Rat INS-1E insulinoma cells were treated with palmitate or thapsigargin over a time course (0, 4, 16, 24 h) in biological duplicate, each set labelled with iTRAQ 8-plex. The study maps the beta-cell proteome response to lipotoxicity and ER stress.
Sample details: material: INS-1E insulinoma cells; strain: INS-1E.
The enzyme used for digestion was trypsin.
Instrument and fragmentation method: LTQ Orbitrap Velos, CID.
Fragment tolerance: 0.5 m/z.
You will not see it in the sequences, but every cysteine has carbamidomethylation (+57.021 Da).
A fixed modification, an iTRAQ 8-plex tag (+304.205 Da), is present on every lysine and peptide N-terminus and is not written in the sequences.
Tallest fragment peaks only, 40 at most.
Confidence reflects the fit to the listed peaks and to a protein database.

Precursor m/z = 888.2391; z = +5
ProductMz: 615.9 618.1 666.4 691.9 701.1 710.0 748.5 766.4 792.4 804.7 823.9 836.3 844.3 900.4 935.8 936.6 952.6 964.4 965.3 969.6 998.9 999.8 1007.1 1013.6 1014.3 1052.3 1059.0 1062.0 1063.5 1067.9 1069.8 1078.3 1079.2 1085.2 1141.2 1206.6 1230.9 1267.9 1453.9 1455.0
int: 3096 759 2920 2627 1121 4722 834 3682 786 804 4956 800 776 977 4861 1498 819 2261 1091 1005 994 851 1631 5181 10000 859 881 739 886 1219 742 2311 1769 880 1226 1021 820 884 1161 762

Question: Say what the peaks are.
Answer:
* 1230.9 = y8
* 615.9 = y8(2+)
* 666.4 = y9(2+) +T
* 710.0 = y10(2+) +S
* 766.4 = y11(2+) +L
* 823.9 = y12(2+) +D
* 1067.9 = y16(2+)
* 804.7 = y18(3+) +EM[+15.9949]
* 1062.0 = y25(3+)
* 836.3 = b11(2+)
* 900.4 = b12(2+) +E
* 935.8 = b13(2+) +A
* 964.4 = b14(2+) +G
* 1014.3 = b15(2+) +V
* 1069.8 = b16-H2O(2+)
* 1453.9 = b22(2+) or y23-NH3(2+)

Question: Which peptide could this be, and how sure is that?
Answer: LEYCEALAM[+15.9949]LREAGVEM[+15.9949]DDEEDLSTPNEKLLGR (almost certain, 99%)